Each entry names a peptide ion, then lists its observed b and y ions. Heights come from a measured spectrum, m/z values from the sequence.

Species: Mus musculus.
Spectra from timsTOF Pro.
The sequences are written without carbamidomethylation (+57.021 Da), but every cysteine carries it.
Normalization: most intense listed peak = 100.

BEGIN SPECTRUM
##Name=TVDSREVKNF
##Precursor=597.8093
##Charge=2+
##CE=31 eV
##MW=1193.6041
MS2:
316.150;61 (b3)
408.224;55 (y3)
507.293;68 (y4)
559.283;58 (b5)
688.326;61 (b6)
787.394;95 (b7)
879.468;55 (y7)
915.489;100 (b8)
994.495;26 (y8)
END SPECTRUM

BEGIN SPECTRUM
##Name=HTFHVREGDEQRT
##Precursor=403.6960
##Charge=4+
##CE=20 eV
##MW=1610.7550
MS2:
386.182;17 (b3)
404.225;54 (y3)
454.230;22 (b7++)
482.741;22 (b8++)
495.734;51 (y8++)
523.241;17 (b4)
533.268;27 (y4)
540.255;50 (b9++)
545.268;100 (y9++)
604.776;40 (b10++)
613.797;36 (y10++)
622.310;18 (b5)
648.295;11 (y5)
687.331;14 (y11++)
705.316;10 (y6)
834.359;9 (y7)
990.460;6 (y8)
END SPECTRUM

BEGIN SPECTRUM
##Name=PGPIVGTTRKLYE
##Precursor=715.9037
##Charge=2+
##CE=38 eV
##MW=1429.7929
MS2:
311.124;55 (y2)
365.218;49 (b4)
464.287;65 (b5)
552.303;100 (y4)
708.404;60 (y5)
809.452;57 (y6)
910.499;44 (y7)
967.521;58 (y8)
1007.600;65 (b10)
1066.589;26 (y9)
END SPECTRUM

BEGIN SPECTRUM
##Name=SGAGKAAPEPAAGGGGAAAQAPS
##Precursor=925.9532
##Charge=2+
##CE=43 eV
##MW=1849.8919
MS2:
472.251;91 (b6)
543.289;81 (b7)
544.273;57 (y6)
672.331;96 (y8)
769.384;54 (b9)
786.374;43 (y10)
843.396;74 (y11)
1065.532;100 (b13)
1082.522;31 (y14)
END SPECTRUM

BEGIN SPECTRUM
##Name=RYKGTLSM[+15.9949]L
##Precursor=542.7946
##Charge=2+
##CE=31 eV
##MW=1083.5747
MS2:
320.172;22 (b2)
366.169;18 (y3)
448.267;36 (b3)
479.253;27 (y4)
505.288;20 (b4)
606.336;60 (b5)
637.323;22 (y6)
719.420;100 (b6)
806.452;79 (b7)
928.481;14 (y8)
953.487;19 (b8)
END SPECTRUM

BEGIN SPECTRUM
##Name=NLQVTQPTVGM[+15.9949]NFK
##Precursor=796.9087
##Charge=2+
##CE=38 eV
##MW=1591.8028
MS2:
356.193;64 (b3)
455.261;53 (b4)
556.309;100 (b5)
612.281;68 (y5)
684.367;64 (b6)
711.349;43 (y6)
781.420;54 (b7)
812.397;25 (y7)
909.450;100 (y8)
981.536;54 (b9)
1037.508;11 (y9)
END SPECTRUM

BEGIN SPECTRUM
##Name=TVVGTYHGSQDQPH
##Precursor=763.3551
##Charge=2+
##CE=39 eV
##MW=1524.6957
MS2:
300.192;58 (b3)
357.213;30 (b4)
381.188;52 (y3)
458.261;28 (b5)
496.215;27 (y4)
621.324;34 (b6)
624.274;42 (y5)
711.306;27 (y6)
758.383;52 (b7)
768.327;100 (y7)
815.405;5 (b8)
902.437;65 (b9)
905.386;84 (y8)
1030.495;35 (b10)
1068.449;36 (y9)
END SPECTRUM

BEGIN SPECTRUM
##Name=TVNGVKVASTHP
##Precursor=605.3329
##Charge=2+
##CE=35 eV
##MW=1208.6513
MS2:
315.166;42 (b3)
372.188;39 (b4)
441.209;52 (y4)
471.256;28 (b5)
512.246;58 (y5)
599.351;16 (b6)
611.315;57 (y6)
698.420;40 (b7)
739.410;66 (y7)
769.457;35 (b8)
838.478;34 (y8)
856.489;22 (b9)
895.500;44 (y9)
957.536;100 (b10)
1009.543;45 (y10)
1094.595;9 (b11)
END SPECTRUM

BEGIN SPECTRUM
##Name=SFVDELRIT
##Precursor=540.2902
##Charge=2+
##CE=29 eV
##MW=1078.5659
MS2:
334.176;21 (b3)
502.335;23 (y4)
578.246;9 (b5)
631.377;55 (y5)
746.404;100 (y6)
845.473;68 (y7)
847.431;20 (b7)
992.541;28 (y8)
END SPECTRUM

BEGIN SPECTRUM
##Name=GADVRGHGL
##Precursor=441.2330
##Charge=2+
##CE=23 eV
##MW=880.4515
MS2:
326.182;46 (y3)
383.204;75 (y4)
499.262;55 (b5)
539.305;80 (y5)
556.284;62 (b6)
638.373;9 (y6)
693.343;85 (b7)
750.364;62 (b8)
753.400;51 (y7)
824.437;100 (y8)
END SPECTRUM

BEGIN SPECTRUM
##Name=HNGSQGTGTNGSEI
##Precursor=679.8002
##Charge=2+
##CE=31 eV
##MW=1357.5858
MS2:
309.131;42 (b3)
348.177;34 (y3)
396.163;40 (b4)
405.198;38 (y4)
519.241;67 (y5)
524.221;76 (b5)
581.243;35 (b6)
620.289;55 (y6)
677.310;55 (y7)
682.290;100 (b7)
739.312;41 (b8)
778.358;25 (y8)
835.379;52 (y9)
840.359;55 (b9)
954.402;37 (b10)
1011.424;57 (b11)
1098.456;45 (b12)
END SPECTRUM

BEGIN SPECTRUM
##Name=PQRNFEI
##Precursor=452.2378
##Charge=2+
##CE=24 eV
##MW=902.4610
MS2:
382.220;30 (b3)
496.263;27 (b4)
522.256;6 (y4)
643.331;55 (b5)
678.357;49 (y5)
772.374;100 (b6)
806.416;93 (y6)
END SPECTRUM

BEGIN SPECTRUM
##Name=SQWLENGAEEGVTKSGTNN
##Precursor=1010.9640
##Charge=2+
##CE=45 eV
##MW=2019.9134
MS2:
348.151;87 (y3)
402.177;37 (b3)
405.173;54 (y4)
492.205;61 (y5)
515.261;68 (b4)
620.300;83 (y6)
644.304;100 (b5)
721.348;53 (y7)
758.347;40 (b6)
815.368;8 (b7)
877.437;36 (y9)
886.405;75 (b8)
1006.480;18 (y10)
1015.448;11 (b9)
END SPECTRUM

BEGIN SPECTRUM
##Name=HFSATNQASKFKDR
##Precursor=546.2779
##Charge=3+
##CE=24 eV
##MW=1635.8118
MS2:
372.167;33 (b3)
393.680;52 (b7++)
418.241;48 (y3)
426.240;53 (y7++)
429.199;74 (b8++)
443.204;36 (b4)
472.715;38 (b9++)
490.270;42 (y8++)
544.251;36 (b5)
547.291;57 (y9++)
565.309;39 (y4)
597.815;40 (y10++)
610.296;38 (b11++)
633.333;62 (y11++)
658.294;34 (b6)
676.849;71 (y12++)
693.404;20 (y5)
731.857;100 (b13++)
750.384;56 (y13++)
780.436;50 (y6)
786.353;7 (b7)
851.473;57 (y7)
857.390;24 (b8)
944.422;12 (b9)
979.532;33 (y8)
1072.517;6 (b10)
1093.575;13 (y9)
END SPECTRUM